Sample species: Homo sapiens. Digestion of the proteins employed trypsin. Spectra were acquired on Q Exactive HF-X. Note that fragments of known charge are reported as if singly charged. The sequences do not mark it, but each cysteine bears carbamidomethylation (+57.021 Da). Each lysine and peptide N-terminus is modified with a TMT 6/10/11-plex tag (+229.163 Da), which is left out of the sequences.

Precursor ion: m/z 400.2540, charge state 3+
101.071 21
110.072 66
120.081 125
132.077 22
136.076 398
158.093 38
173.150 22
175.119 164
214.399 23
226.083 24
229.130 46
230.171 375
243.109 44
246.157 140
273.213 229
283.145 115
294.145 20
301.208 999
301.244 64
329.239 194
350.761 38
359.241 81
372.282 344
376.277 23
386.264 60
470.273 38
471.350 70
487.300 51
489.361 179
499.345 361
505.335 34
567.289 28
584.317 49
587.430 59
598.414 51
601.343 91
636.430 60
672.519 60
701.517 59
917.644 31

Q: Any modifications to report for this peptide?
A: None to report.

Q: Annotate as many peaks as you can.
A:
y1 +R 175.119
y2 +A 246.157
y3 +I 359.241
y4 +Q 487.300
y5 +N 601.343
b1 +V 329.239
b3 +AV 499.345
b4 +V 598.414
y1-NH3 158.093
y2-NH3 229.130
y4-NH3 470.273
y5-NH3 584.317
a1 301.244
a2 372.282
a3 471.350
immonium Q 101.071
cleaved tag 230.171

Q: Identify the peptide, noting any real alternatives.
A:
#1 VAVVNQIAR | 99%

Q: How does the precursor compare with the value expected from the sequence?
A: Theory gives m/z 400.2538; the error is then +0.4 ppm.

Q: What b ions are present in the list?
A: b1, b3 and b4.